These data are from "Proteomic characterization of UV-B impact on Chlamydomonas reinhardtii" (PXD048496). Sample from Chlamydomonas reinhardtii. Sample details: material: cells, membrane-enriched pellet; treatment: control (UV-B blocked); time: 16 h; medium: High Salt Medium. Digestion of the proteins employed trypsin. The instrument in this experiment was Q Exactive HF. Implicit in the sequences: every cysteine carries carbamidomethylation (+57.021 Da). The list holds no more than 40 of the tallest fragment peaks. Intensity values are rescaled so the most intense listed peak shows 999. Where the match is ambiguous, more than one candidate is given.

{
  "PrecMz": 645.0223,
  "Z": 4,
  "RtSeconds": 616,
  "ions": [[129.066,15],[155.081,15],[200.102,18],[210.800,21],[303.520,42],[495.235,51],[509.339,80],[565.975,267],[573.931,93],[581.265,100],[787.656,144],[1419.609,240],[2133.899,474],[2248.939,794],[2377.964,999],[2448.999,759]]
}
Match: GAAEDGGREAEDEEGDREGEGASAGR (prob. 0.90)
Chemical formula: C97H153N35O48; Precursor error: -0.2 ppm; Matched intensity: 84%; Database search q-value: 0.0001; Species: Chlamydomonas reinhardtii; Residues whose order the peaks leave open: G1-A2, G6-D12, G15-D16, R17-R26
Peak labels: {"b2": 129.066, "b3": 200.102, "y10^2": 495.235, "y12^2": 581.265, "y14": 1419.609, "y21": 2133.899, "y22": 2248.939, "y23": 2377.964, "y24": 2448.999}